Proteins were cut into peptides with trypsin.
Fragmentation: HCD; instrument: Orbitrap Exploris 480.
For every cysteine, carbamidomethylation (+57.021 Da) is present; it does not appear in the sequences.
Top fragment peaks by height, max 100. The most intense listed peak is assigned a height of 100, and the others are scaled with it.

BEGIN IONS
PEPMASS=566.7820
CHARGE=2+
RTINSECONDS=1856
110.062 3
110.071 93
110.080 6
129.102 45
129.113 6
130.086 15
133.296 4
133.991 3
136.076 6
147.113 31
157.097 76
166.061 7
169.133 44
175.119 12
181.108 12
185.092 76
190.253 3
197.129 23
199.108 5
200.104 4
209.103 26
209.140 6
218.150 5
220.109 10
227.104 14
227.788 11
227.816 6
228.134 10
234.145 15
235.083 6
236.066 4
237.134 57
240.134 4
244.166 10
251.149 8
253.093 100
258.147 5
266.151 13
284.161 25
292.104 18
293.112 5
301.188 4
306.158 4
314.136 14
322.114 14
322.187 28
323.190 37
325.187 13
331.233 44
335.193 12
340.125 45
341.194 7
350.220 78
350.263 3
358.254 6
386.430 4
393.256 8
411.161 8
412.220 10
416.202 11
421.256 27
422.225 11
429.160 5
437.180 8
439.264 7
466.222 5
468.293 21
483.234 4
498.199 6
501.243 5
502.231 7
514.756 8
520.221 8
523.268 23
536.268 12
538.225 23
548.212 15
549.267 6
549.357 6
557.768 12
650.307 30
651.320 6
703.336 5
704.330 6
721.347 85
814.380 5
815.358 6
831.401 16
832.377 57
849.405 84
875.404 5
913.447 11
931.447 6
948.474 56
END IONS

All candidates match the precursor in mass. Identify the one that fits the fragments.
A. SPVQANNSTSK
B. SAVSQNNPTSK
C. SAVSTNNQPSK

Option: A; peptide: SPVQANNSTSK.

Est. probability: 99%
What each peak is: {"y1-H2O": 129.102, "y1-NH3": 130.086, "y1": 147.113, "a2": 157.097, "b2": 185.092, "y2": 234.145, "b3-H2O": 266.151, "b3": 284.161, "int. PVQ": 325.187, "y3": 335.193, "b4": 412.220, "y8-H2O++": 416.202, "y4": 422.225, "y10-NH3++": 514.756, "y10++": 523.268, "y5": 536.268, "y6": 650.307, "y7-H2O": 703.336, "y7": 721.347, "y8-H2O": 831.401, "y8-NH3": 832.377, "y8": 849.405, "y9-NH3": 931.447, "y9": 948.474}